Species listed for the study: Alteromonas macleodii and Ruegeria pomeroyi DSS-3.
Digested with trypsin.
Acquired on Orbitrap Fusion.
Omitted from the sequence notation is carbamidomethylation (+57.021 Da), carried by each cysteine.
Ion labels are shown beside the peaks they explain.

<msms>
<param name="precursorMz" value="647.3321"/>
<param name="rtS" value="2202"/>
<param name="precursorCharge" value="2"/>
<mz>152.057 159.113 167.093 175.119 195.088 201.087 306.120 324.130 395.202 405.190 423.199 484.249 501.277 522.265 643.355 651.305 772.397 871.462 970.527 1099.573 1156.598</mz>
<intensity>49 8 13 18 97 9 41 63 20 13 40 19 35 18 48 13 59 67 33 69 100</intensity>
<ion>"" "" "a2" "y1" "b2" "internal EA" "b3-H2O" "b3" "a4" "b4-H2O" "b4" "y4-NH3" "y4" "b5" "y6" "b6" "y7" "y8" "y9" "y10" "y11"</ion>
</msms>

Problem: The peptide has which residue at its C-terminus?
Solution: R, that is, arginine.

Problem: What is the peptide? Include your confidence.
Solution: {"HGEVVEAAPTQR": "99%"}